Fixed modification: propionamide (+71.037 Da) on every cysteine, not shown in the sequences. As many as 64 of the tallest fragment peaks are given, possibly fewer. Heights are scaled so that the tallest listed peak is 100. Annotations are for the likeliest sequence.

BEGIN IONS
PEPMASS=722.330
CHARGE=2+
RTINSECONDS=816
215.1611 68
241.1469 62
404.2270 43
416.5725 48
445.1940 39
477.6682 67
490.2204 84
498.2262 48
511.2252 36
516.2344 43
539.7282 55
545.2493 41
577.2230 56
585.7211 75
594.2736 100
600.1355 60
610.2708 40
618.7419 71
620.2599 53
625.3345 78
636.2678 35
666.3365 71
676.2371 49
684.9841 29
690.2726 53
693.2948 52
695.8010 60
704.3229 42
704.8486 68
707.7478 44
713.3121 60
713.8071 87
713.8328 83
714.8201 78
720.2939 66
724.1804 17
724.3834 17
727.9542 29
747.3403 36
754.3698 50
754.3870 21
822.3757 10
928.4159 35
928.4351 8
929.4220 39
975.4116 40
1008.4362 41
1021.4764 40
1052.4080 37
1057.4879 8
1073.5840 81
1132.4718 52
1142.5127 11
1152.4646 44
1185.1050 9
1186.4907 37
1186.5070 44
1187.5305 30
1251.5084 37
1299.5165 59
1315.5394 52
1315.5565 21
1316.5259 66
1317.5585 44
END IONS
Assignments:
mz,ion
625.3345,y5
754.3698,y6
928.4159,y7
1186.5070,y9
1315.5394,y10
516.2344,b4
690.2726,b5
577.2230,b9-NH3++
1251.5084,b10-H2O
713.3121,precursor-H2O++
713.8071,precursor-NH3++
929.4220,y7 isotope
Top candidate: KEEECESYTVR
ID confidence: 99%
Not ruled out: none
Calculated mass: 1442.6348 Da | Explained intensity: 21% | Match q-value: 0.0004 | Taxon: Homo sapiens | Neutral mass: 1442.645 Da | Order taken from the database: S7-R11

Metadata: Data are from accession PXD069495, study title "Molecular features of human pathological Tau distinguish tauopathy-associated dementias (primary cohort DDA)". organism=Homo sapiens. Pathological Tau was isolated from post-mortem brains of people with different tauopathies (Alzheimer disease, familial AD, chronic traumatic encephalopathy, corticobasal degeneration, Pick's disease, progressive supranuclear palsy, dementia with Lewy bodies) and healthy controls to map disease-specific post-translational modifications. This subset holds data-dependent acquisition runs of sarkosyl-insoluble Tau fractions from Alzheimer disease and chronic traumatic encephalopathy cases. Conditions of this sample: material: cerebral cortex; clinical group: Alzheimer disease; extract: sarkosyl-insoluble fraction. Protein digestion was performed with trypsin. The mass spectrometer was timsTOF Pro.